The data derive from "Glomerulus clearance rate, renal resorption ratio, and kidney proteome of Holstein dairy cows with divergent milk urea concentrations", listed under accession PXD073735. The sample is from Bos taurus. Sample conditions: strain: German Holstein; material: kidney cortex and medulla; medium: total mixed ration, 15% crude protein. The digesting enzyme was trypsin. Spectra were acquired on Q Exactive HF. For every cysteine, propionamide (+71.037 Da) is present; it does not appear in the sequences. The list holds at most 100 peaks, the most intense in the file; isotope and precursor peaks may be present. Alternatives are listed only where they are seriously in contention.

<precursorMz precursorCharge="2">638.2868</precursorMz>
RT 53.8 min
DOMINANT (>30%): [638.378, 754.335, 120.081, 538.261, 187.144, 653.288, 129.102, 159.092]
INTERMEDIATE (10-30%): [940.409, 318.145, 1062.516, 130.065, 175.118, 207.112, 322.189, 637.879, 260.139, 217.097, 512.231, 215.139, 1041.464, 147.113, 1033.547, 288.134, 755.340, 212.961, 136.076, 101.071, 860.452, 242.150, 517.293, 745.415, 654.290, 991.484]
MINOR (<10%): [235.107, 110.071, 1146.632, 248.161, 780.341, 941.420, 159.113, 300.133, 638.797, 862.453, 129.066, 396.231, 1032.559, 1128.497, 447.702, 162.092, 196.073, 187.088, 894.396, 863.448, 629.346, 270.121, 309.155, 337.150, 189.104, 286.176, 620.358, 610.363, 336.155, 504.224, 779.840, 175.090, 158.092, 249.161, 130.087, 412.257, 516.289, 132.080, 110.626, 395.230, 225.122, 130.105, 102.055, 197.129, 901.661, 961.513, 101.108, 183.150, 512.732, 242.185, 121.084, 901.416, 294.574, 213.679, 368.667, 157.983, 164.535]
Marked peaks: 102.06 -> imm E, 120.08 -> imm F, 121.08 -> imm F iso1, 158.09 -> y1-NH3, 159.09 -> imm W, 175.12 -> y1, 207.11 -> a2, 217.10 -> b2-H2O, 235.11 -> b2, 260.14 -> int(TW-CO), 288.13 -> int(TW), 318.15 -> b3-H2O, 322.19 -> y2, 336.16 -> b3, 368.67 -> y6-H2O++, 504.22 -> b4-H2O, 512.23 -> y8-H2O++, 512.73 -> y8-H2O++ iso1, 538.26 -> y4, 653.29 -> y5, 654.29 -> y5 iso1, 754.34 -> y6, 755.34 -> y6 iso1, 940.41 -> y7, 941.42 -> y7 iso1, 1041.46 -> y8, 1128.50 -> y9
Matches:
1. FSTWTN[+0.9840]SEFR (99%)
Modified residues: deamidation on N6; Theoretical neutral mass: 1274.5568 Da; Precursor error: +1.8 ppm; Intensity explained: 46%; Bond coverage: 8 of 9; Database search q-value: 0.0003; Protein match: Epoxide hydrolase 1 (EPHX1, A0A3Q1M9R4); Position in protein: 387-396; Observed mass: 1274.559 Da